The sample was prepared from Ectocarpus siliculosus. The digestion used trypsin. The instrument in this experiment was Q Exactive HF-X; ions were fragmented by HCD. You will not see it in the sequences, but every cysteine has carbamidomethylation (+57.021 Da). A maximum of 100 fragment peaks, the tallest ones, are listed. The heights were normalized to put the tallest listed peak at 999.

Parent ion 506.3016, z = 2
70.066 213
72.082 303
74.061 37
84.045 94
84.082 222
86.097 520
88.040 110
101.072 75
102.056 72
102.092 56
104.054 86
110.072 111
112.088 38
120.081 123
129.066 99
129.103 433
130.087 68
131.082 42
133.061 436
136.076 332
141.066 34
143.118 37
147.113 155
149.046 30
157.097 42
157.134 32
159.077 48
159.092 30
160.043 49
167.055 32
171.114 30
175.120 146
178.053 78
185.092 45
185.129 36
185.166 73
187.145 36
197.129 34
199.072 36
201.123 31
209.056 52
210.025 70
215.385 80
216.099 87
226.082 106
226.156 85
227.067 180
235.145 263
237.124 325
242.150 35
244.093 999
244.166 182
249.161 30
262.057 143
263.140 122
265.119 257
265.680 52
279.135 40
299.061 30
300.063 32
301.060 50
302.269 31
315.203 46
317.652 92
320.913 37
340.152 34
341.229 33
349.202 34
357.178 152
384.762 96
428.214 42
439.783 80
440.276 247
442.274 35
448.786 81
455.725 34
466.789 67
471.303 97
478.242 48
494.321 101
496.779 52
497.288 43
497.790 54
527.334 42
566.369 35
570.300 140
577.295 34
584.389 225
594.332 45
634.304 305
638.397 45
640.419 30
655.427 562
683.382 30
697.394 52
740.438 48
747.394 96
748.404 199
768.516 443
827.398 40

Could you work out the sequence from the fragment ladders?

The precursor ion at m/z 506.3016 carries charge 2+, so its neutral mass is 1010.589 Da.

From a start of water plus a proton (19.018), the y ions read from the C-terminal end:
y1 147.113: +128.095 = K
y2 244.166: +97.053 = P
y3 315.203: +71.037 = A
y4 471.303: +156.100 = R
y5 584.389: +113.086 = L/I
y6 655.427: +71.038 = A
y7 768.516: +113.089 = L/I
Mass difference, last y ion to MH+: 243.08 = possibly D + Q, or E + N

With a proton (1.007) as the starting point, the b ladder from the N-terminus reads:
b2 244.093: +243.086 = possibly D + Q, or E + N, or G + W
b3 357.178: +113.085 = L/I
b4 428.214: +71.036 = A
b6 697.394: +269.180 = possibly L/I + R
Going from the last b ion to the whole peptide (MH+ minus water): 296.19 = an unassigned stretch

Together the steps give <243.086>LALRAPK, with each open stretch written as its mass. Each L may be isoleucine.

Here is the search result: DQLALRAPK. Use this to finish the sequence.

243.086 Da is DQ, whose residues add up to 243.086.
Its calculated mass is 1010.587 Da, and the precursor gives 1010.589.

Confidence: 0.99
Fragment assignments: 147.113 y1 +K | 244.166 y2 +P | 315.203 y3 +A | 471.303 y4 +R | 584.389 y5 +L | 655.427 y6 +A | 768.516 y7 +L | 384.762 y7++ | 448.786 y8++ +Q | 244.093 b2 +DQ | 357.178 b3 +L | 428.214 b4 +A | 697.394 b6 +LR | 349.202 b6++ | 129.103 y1-H2O | 130.087 y1-NH3 | 226.156 y2-H2O | 638.397 y6-NH3 | 440.276 y8-NH3++ | 226.082 b2-H2O | 227.067 b2-NH3 | 340.152 b3-NH3 | 88.040 a1 | 216.099 a2 | 497.790 precursor-NH3++ | 157.134 internal LA-CO | 185.129 internal LA | 242.150 internal QL | 341.229 internal ALR | 70.066 imm. P | 84.045 imm. Q-NH3 | 84.082 imm. K-NH3 | 86.097 imm. L/I | 101.072 imm. Q | 112.088 imm. R-NH3